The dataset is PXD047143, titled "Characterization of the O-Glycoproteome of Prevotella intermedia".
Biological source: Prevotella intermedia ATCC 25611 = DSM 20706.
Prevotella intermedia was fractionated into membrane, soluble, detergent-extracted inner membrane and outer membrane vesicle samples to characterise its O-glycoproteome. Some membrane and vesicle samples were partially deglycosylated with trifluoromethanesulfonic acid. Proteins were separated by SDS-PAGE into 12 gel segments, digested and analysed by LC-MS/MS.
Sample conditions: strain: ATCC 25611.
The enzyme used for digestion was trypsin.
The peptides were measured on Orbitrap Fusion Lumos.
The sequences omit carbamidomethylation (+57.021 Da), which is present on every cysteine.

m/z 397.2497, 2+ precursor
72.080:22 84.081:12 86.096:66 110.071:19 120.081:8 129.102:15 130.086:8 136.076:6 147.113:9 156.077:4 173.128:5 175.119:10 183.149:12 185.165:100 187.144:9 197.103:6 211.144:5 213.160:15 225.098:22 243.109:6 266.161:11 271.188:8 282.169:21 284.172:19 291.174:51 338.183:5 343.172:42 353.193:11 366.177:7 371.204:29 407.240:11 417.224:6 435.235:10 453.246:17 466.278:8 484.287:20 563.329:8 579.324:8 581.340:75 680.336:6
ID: LVPLSHK
Confidence in the match: 0.99
Next best: n/a
Modifications: none | Elemental formula: C37H64N10O9 | Calculated mass: 792.4858 Da | Mass error: -1.2 ppm | Matched intensity: 79% | Cleavages seen: 5 of 6 | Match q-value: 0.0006 | Observed mass: 792.485 Da
Identified fragments:
72.080 22 imm. V
84.081 12 imm. K-NH3
86.096 66 imm. L/I
110.071 19 imm. H
120.081 8 ?
129.102 15 y1-H2O
130.086 8 y1-NH3
136.076 6 ?
147.113 9 y1
156.077 4 ?
173.128 5 ?
175.119 10 ?
183.149 12 int PL-CO
185.165 100 a2
187.144 9 ?
197.103 6 int SH-CO
211.144 5 int PL
213.160 15 b2
225.098 22 int SH
243.109 6 ?
266.161 11 y2-H2O
271.188 8 ?
282.169 21 y5-H2O++
284.172 19 y2
291.174 51 y5++
338.183 5 int LSH
343.172 42 ?
353.193 11 y3-H2O
366.177 7 ?
371.204 29 y3
407.240 11 ?
417.224 6 ?
435.235 10 int PLSH
453.246 17 ?
466.278 8 y4-H2O
484.287 20 y4
563.329 8 y5-H2O
579.324 8 ?
581.340 75 y5
680.336 6 ?